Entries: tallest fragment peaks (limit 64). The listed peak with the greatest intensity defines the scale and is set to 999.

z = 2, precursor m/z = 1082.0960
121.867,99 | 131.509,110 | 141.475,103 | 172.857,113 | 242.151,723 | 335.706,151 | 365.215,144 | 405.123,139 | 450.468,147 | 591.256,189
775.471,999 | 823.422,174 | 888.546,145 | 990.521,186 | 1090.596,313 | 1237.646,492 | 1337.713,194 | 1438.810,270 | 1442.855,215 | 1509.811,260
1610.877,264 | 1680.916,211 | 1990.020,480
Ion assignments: 1090.596 = y11 | 1237.646 = y12 +F | 1680.916 = y17 | 242.151 = b3 +ALG
Proposed peptide: ALGLQATATVFTAMASQVLAAK [60%]

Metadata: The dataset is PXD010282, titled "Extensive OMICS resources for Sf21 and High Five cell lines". The study covers Spodoptera frugiperda and Trichoplusia ni. Sample conditions: strain: High Five; material: cells; extract: tryptic peptides, high pH reversed-phase prefractionated; method: MaxQuant Andromeda peak list, HCD FTMS. The protease used was trypsin. Multiply charged fragments may be listed at their singly charged m/z, since the data were charge-deconvoluted.